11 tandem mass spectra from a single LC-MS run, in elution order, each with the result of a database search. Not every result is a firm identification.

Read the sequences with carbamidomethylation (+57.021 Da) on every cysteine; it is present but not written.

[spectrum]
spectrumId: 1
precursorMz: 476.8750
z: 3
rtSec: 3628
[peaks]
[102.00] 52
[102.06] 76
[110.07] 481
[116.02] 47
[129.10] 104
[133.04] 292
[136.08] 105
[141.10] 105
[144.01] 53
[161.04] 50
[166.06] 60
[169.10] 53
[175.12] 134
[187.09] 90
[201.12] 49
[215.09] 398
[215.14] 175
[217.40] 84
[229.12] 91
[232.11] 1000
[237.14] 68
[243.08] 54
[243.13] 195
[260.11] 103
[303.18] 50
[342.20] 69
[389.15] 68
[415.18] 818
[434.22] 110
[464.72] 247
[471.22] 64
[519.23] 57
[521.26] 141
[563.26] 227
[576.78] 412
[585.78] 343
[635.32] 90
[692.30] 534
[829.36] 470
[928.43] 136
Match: NNYAEMHAYMGK (60%); something else (40%)
Annotated peaks: 110.07 Imm-H, 136.08 Imm-Y, 129.10 y1-H2O+, 102.06 Imm-E, 519.23 y9++
Likely also present: CVELVHEEMQR [z=3] - 175.12 y1+, 260.11 b2+, 303.18 y2+, 389.15 b3+, 434.22 y3+, 563.26 y4+, 692.30 y5+, 829.36 y6+, 928.43 y7+

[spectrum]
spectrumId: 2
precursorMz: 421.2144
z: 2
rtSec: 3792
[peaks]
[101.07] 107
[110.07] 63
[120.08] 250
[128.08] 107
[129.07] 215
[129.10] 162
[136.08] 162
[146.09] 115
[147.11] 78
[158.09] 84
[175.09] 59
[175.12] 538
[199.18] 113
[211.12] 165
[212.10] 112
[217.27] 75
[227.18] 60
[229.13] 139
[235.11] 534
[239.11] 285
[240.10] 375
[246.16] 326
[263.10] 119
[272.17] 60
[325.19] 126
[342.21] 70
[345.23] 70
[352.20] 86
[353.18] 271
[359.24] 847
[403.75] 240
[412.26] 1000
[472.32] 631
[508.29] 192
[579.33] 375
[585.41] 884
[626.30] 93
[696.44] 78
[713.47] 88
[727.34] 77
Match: DFAYVAR (99%)
Modified residues: none | Theoretical neutral mass: 840.4130 Da | Share of listed intensity explained: 30% | Cleavages seen: 5 of 6
Annotated peaks: 175.12 y1+, 235.11 a2+, 579.33 y5+, 246.16 y2+, 120.08 Imm-F, 508.29 y4+, 136.08 Imm-Y, 229.13 y2-NH3+, 263.10 b2+, 158.09 y1-NH3+, 345.23 y3+
Likely also present: QQLILAR [z=2] - 359.24 y3+, 472.32 y4+, 585.41 y5+, 713.47 y6+

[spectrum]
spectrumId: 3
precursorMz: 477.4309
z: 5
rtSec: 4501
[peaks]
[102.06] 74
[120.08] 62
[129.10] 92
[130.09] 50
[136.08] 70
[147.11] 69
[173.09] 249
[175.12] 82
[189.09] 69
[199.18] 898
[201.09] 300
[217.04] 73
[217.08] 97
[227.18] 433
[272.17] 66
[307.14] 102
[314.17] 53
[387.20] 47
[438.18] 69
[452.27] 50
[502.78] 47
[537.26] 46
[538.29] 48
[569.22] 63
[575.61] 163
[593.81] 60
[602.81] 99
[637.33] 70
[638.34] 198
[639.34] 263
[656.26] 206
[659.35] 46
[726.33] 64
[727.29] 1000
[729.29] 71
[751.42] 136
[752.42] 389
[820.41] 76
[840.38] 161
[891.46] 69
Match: SELDTIDSQHRVHEDIEMTK (60%); something else (40%)
Annotated peaks: 575.61 y14+++, 217.08 b2+, 129.10 y1-H2O+, 102.06 Imm-E, 189.09 a2+, 147.11 y1+, 130.09 y1-NH3+, 537.26 y13+++
Likely also present: LLASMMCK [z=2] - 227.18 b2+, 307.14 y2+, 438.18 y3+, 569.22 y4+, 656.26 y5+, 727.29 y6+, 840.38 y7+

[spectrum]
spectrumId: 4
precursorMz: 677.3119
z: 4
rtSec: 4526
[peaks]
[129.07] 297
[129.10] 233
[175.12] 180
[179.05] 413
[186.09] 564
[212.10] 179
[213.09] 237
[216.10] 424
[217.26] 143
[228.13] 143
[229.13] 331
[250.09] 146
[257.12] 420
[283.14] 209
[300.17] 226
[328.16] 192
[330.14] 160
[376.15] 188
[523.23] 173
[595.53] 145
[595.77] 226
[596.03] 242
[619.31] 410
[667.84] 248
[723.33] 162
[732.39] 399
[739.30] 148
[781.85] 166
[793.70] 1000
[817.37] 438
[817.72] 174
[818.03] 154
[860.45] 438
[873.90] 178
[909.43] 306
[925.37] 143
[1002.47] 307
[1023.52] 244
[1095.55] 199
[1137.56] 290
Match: AGGAAPDYWALAHKEDKADTDTSCR (99%)
Modified residues: only the fixed ones | Theoretical neutral mass: 2705.2140 Da | Share of listed intensity explained: 51% | Cleavages seen: 13 of 24
Annotated peaks: 793.70 y20+++, 186.09 b3+, 817.37 y14++, 257.12 b4+, 229.13 a4+, 1002.47 y17++, 909.43 y16++, 129.07 b2+, 213.09 internal PD, 300.17 a5+, 328.16 b5+, 376.15 internal PDY, 175.12 y1+, 873.90 y15++, 523.23 y4+, 781.85 y13++, 739.30 y6+, 925.37 y8+

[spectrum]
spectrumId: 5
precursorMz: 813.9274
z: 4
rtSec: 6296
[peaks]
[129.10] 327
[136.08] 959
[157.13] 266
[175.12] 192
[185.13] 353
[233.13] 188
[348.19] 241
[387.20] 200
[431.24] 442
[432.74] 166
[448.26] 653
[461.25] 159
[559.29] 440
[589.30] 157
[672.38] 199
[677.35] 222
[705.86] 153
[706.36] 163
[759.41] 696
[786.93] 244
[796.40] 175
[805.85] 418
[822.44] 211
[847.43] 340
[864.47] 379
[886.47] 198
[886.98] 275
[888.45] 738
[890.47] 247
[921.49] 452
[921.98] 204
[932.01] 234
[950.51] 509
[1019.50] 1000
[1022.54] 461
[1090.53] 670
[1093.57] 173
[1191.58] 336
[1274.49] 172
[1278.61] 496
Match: KLSLQERPAGSYLEAQAGPYATGPASHISPR (90%)
Modified residues: none | Theoretical neutral mass: 3251.6687 Da | Share of listed intensity explained: 37% | Cleavages seen: 10 of 30
Annotated peaks: 136.08 Imm-Y, 950.51 b18++, 1022.54 y10+, 921.49 y9+, 864.47 y8+, 886.98 b16++ 13C, 786.93 b14++, 677.35 y13++, 822.44 b15++, 921.98 b17++, 886.47 b16++, 175.12 y1+, 1093.57 y11+, 432.74 y8++, 706.36 y14++ 13C, 461.25 y9++, 589.30 internal PAGSYL, 705.86 y14++
Likely also present: ALYSTAMESIQGGAAR [z=2] - 185.13 b2+, 348.19 b3+, 431.24 y5+, 559.29 y6+, 672.38 y7+, 759.41 y8+, 888.45 y9+, 1019.50 y10+, 1090.53 y11+, 1191.58 y12+, 1278.61 y13+

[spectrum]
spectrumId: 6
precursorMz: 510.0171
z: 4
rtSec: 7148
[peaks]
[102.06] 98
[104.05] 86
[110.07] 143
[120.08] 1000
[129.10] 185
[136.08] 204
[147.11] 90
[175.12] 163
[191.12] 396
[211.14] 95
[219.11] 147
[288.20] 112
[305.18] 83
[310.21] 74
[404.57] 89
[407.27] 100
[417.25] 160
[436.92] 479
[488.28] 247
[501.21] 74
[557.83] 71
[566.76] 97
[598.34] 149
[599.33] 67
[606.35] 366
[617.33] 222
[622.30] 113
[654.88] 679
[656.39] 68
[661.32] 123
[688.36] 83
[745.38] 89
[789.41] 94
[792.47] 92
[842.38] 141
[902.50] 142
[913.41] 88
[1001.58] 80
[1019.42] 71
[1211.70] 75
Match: EHLGHESDNLLFVQITGK (90%)
Modified residues: none | Theoretical neutral mass: 2036.0327 Da | Share of listed intensity explained: 30% | Cleavages seen: 6 of 17
Annotated peaks: 120.08 Imm-F, 129.10 y1-H2O+, 219.11 b4++, 110.07 Imm-H, 102.06 a1+, 566.76 b10++, 792.47 y7+, 147.11 y1+, 305.18 y3+, 501.21 b9-H2O++, 1019.42 b9+
Likely also present: FAPPLVIKEDELR [z=3] - 175.12 y1+, 288.20 y2+, 417.25 y3+, 661.32 y5+, 789.41 y6+, 902.50 y7+, 1211.70 y10+

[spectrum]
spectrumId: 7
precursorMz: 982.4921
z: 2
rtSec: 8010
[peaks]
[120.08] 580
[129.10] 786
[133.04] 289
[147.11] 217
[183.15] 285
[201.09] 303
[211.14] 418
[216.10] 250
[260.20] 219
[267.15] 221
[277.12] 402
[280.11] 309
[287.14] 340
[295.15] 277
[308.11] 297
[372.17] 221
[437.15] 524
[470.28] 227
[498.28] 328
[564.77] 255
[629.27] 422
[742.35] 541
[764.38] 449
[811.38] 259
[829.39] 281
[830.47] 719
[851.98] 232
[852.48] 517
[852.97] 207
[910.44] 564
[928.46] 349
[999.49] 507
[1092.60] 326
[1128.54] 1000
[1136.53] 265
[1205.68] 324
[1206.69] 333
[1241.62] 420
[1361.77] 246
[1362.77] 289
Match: FFLENGKHDEAWMVLK (90%)
Modified residues: none | Theoretical neutral mass: 1962.9662 Da | Share of listed intensity explained: 24% | Cleavages seen: 4 of 15
Annotated peaks: 1128.54 y9+, 129.10 y1-H2O+, 120.08 Imm-F, 295.15 b2+, 564.77 y9++, 267.15 a2+, 260.20 y2+, 147.11 y1+
Likely also present: MKPLMGVIYVPLTDKEK [z=2] - 470.28 b4+, 830.47 y7+, 1092.60 y9+, 1205.68 y10+, 1361.77 y12+

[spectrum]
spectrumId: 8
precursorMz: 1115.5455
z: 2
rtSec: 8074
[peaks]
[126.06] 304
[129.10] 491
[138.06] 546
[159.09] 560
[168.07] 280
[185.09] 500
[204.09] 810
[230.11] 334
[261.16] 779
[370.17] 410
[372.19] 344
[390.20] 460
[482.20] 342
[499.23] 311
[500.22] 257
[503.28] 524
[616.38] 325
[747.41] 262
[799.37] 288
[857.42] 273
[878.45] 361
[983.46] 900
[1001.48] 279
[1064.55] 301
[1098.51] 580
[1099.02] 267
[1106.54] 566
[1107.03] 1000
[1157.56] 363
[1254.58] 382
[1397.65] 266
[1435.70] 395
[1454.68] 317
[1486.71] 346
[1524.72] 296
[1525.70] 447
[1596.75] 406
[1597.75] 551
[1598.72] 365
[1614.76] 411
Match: QTWTVQNNGHSVMMLLENK (99%)
Modified residues: none | Theoretical neutral mass: 2229.0671 Da | Share of listed intensity explained: 51% | Cleavages seen: 10 of 18
Annotated peaks: 1107.03 p-NH3++, 261.16 y2+, 1106.54 p-H2O++, 159.09 Imm-W, 1597.75 y14-NH3+, 503.28 y4+, 129.10 y1-H2O+, 390.20 y3+, 1614.76 y14+, 1596.75 y14-H2O+, 878.45 y7+, 1486.71 y13+, 372.19 y3-H2O+, 230.11 b2+, 499.23 b4-H2O+, 1064.55 y9+, 799.37 y14-NH3++, 857.42 y15++, 747.41 y6+, 500.22 b4-NH3+

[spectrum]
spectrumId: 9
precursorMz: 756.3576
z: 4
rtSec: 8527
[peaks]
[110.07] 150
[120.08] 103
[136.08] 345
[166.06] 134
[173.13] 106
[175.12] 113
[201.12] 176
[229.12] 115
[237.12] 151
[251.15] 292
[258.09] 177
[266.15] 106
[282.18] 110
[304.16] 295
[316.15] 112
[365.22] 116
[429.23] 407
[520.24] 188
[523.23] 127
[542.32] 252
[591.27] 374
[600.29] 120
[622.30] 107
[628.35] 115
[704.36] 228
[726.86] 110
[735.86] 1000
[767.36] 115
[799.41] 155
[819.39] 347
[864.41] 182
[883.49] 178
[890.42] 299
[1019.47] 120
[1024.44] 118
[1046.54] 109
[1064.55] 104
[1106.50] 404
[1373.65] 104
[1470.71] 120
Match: IHTYSSPTFCDHCGSLLYGLIHQGMK (60%); something else (40%)
Annotated peaks: 136.08 Imm-Y, 251.15 b2+, 883.49 y8+, 110.07 Imm-H, 600.29 y5+, 628.35 y11-NH3++, 1046.54 y9+, 120.08 Imm-F
Likely also present: LSVEIPCPPAVSEADLATDER [z=3] - 175.12 y1+, 201.12 b2+, 304.16 y2+, 429.23 b4+, 520.24 y4+, 542.32 b5+, 591.27 y5+, 704.36 y6+, 799.41 b7+, 819.39 y7+, 890.42 y8+, 1019.47 y9+, 1064.55 b10+, 1106.50 y10+, 1373.65 y13+, 1470.71 y14+

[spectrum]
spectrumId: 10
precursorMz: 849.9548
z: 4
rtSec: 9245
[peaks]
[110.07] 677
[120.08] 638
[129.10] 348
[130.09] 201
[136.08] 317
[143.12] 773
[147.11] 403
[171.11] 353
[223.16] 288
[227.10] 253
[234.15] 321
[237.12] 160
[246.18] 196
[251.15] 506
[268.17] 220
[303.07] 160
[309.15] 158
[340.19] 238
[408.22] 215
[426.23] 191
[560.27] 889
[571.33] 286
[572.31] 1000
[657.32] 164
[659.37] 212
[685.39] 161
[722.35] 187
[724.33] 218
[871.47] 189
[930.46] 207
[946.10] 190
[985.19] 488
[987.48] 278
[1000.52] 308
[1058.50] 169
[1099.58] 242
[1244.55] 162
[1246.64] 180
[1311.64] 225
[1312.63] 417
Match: GLSSVPEIAEVEPSKKVEQGLDFAVQGQLDVK (60%); something else (40%)
Annotated peaks: 143.12 a2+, 120.08 Imm-F, 985.19 y27+++, 147.11 y1+, 171.11 b2+, 129.10 y1-H2O+, 340.19 internal PEI, 659.37 y6+, 130.09 y1-NH3+, 246.18 y2+, 426.23 b5-H2O+

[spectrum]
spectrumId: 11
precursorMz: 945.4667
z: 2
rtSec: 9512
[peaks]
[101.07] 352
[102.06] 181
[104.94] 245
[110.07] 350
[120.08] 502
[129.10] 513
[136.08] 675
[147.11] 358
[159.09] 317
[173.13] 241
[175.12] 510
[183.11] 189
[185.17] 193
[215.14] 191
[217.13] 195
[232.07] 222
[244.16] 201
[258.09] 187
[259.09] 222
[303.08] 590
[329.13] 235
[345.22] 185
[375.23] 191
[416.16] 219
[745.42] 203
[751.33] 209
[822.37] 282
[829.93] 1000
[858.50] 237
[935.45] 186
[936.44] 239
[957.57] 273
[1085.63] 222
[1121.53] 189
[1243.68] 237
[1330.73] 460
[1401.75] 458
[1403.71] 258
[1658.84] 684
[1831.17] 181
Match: ACPCASSAQVLQELLSR (99%)
Modified residues: only the fixed ones | Theoretical neutral mass: 1888.9135 Da | Share of listed intensity explained: 49% | Cleavages seen: 11 of 16
Annotated peaks: 829.93 y15++, 1658.84 y15+, 175.12 y1+, 1330.73 y12+, 1401.75 y13+, 101.07 Imm-Q, 957.57 y8+, 936.44 p-H2O++, 858.50 y7+, 1243.68 y11+, 329.13 b3+, 1085.63 y9+, 232.07 b2+, 416.16 internal PCAS, 745.42 y6+, 375.23 y3+, 258.09 internal CP, 102.06 Imm-E

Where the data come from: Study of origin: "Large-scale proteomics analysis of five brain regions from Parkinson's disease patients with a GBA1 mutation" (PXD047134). The material is from Homo sapiens. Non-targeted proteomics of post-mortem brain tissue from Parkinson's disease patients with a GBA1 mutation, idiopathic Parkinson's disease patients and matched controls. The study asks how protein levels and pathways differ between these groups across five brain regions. Conditions of this sample: material: brain tissue; clinical group: idiopathic Parkinson's disease. Proteolysis was carried out with trypsin. The peptide ions were fragmented by HCD; the mass spectrometer was Q Exactive HF.